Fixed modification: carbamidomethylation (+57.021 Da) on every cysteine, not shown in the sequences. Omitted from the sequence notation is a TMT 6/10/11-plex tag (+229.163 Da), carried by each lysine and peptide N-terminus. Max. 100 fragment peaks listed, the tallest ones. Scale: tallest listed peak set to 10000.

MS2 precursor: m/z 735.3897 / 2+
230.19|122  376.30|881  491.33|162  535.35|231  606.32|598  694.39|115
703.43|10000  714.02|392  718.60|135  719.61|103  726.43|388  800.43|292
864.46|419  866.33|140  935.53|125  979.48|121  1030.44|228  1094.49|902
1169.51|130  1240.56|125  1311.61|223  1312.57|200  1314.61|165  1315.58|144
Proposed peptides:
1) ASFAPM[Oxidation]EDK | confident
Precursor mass error: +0.7 ppm
Intensity explained: 84%
Peak annotations: b5 = 703.43, b8 = 1094.49, y1 = 376.30, b4 = 606.32, y5 = 864.46, precursor-H2O^2+ = 726.43, b3 = 535.35, y2 = 491.33, b7 = 979.48

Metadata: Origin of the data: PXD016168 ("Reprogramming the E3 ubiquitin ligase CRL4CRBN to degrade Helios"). Organism of origin: Homo sapiens. Conditions of this sample: run type: fraction series; strain: Jurkat; material: cells; health: T-cell acute lymphoblastic leukemia cell line; time: 4 hours; tmt channels: vehicle (DMSO) x3, ALV1 1 µM, ALV2 1 µM; fraction: 6. The enzyme used for digestion was trypsin. Peptides were fragmented with CID and the spectra were recorded on Orbitrap Fusion Lumos. Expect fragment mass errors of up to 0.5 m/z.